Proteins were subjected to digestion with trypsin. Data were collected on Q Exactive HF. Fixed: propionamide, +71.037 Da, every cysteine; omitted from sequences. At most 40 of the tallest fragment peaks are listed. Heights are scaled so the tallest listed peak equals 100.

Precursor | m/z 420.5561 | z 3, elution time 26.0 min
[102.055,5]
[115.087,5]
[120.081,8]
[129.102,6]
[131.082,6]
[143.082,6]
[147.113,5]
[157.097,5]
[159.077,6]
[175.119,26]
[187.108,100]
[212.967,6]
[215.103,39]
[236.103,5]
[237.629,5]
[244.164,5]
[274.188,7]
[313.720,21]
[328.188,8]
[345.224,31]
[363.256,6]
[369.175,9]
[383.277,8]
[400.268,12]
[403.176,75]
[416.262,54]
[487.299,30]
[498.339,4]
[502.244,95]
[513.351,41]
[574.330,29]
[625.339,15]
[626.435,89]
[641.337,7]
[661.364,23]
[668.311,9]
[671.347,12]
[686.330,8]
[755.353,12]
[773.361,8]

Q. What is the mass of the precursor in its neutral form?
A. A neutral mass of 1258.646 Da follows from (m/z − 1.00728) × 3.

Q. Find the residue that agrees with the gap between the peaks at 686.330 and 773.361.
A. The distance between the peaks is 87.031, which fits the residue mass of serine (S), 87.032.

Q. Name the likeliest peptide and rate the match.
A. RMDVPSSAAAVR - 99%

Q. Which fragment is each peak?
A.
int AA-28	115.087
int SA-28	131.082
int AA	143.082
int SA	159.077
y1	175.119
int DV-28	187.108
int DV	215.103
y2	274.188
y3	345.224
b3	403.176
y4	416.262
y5	487.299
b4	502.244
y6	574.330
y7	661.364
b6	686.330
b7-18	755.353
b7	773.361

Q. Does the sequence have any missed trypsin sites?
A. No cut occurred after R1, so the count is 1.

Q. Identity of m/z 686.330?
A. The signal at m/z 686.330 corresponds to b6, namely the first 6 residues (RMDVPS), charge 1+.